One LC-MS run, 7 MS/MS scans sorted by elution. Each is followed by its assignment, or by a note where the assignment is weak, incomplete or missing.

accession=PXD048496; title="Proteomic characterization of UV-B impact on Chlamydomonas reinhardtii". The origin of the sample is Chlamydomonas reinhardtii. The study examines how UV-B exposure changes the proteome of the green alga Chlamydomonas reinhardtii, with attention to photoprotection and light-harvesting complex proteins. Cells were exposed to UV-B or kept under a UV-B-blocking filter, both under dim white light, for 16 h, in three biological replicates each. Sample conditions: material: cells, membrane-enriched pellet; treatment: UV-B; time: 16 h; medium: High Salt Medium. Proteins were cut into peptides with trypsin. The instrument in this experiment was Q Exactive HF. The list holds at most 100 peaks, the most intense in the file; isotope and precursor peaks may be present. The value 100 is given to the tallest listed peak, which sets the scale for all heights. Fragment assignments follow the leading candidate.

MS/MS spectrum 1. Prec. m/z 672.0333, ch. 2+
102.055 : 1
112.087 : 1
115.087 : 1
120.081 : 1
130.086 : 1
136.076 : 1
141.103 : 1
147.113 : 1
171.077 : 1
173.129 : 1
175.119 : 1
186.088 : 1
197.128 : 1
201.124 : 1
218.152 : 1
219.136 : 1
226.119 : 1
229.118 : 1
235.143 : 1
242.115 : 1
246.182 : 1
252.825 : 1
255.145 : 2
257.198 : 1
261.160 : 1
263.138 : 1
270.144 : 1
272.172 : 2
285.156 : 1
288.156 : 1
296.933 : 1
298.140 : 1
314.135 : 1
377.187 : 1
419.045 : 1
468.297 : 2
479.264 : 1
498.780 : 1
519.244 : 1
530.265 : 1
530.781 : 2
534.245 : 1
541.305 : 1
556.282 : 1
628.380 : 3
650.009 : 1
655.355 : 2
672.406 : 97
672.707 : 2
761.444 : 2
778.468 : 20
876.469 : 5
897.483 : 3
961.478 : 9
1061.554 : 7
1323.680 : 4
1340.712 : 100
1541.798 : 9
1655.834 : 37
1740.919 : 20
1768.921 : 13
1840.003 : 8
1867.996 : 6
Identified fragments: -
Peptide matches: not identified

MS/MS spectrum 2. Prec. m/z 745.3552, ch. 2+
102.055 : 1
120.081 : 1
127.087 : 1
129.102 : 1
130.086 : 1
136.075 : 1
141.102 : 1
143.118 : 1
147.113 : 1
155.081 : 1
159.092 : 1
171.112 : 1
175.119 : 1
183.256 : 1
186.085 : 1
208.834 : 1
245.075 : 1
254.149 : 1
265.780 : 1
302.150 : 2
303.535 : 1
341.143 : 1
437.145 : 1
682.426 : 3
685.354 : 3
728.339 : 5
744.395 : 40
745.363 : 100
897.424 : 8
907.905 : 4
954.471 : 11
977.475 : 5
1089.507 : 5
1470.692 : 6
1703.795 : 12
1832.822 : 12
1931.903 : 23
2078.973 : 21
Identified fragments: -
Peptide matches: none found

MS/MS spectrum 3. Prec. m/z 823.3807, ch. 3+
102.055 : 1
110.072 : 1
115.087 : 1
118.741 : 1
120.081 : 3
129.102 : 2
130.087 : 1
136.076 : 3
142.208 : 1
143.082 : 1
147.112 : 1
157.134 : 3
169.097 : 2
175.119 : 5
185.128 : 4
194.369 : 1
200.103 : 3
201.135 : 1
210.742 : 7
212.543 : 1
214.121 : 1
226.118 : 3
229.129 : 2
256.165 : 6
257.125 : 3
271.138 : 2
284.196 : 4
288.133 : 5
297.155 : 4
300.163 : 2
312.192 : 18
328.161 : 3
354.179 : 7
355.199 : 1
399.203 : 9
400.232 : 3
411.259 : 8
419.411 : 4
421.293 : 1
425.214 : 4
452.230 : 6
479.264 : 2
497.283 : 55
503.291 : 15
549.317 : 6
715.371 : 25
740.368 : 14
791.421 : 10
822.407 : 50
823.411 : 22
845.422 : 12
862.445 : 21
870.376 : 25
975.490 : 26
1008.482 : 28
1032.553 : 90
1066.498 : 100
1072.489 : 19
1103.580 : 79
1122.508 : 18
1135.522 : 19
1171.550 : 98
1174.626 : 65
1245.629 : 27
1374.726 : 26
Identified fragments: -
Peptide matches: no peptide assigned
Part of the spectrum fits: AAGAGAAAAGLFPDSLQR, 2+, precursor 822.43. Ions: b2 143.082, y1 175.119, b3 200.103, b4 271.138, b5 328.161, y4 503.291, y6 715.371, y7 862.445, y9 1032.553, y10 1103.580, y11 1174.626

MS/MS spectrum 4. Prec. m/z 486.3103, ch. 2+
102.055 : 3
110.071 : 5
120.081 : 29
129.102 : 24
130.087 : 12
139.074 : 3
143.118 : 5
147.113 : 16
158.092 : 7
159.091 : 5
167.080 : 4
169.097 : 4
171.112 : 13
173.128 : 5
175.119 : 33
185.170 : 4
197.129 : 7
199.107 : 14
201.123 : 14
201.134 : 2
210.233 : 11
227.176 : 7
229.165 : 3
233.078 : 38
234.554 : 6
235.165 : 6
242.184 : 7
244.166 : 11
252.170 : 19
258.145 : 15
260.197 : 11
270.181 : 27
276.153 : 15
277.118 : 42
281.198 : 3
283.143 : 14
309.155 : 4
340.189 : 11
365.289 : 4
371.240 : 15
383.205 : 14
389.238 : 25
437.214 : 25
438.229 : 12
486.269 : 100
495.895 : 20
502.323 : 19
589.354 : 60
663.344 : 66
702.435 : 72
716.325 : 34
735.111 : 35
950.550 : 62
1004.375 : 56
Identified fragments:
ion	m/z
y1 +K	147.113
y2 +E	276.153
y3 +L	389.238
y4 +L	502.323
b2 +LK	242.184
y1-18	129.102
y1-17	130.087
y2-18	258.145
b3-17	340.189
imm. E	102.055
Peptide matches: {"LKDLLLEK": "more likely than not, 75%"}

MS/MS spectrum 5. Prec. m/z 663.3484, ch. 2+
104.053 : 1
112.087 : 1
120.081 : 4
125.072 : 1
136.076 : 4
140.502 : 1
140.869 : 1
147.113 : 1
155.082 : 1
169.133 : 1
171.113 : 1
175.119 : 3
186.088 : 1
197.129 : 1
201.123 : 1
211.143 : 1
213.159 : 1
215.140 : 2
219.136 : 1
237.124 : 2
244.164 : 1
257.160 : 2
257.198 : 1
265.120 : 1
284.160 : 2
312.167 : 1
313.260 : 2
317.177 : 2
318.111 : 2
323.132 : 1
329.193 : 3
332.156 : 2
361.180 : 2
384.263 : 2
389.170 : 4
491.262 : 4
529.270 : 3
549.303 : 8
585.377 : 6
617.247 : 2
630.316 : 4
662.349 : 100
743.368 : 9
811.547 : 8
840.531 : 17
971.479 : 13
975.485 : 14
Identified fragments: -
Peptide matches: no confident match

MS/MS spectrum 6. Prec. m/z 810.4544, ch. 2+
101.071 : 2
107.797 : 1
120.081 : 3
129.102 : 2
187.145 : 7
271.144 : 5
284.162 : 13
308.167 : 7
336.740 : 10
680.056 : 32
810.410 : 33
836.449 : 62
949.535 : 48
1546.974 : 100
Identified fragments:
ion	m/z
y8	836.449
y9 +L	949.535
y1-18	129.102
b3-18	284.162
imm. Q	101.071
imm. F	120.081
Peptide matches: {"STLAGQILFLTGGVDK": "about even, 60%"}

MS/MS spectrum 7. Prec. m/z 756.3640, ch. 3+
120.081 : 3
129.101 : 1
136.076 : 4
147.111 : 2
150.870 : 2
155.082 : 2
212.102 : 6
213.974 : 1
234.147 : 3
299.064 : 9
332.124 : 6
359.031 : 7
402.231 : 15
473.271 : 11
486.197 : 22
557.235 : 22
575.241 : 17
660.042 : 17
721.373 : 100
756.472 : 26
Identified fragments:
ion	m/z
y1 +K	147.111
y2 +S	234.147
y4 +PA	402.231
y5 +A	473.271
y1-18	129.101
Peptide matches: {"VEGEEAVGGAANDPAAVEGAAPASK": "about even, 60%"}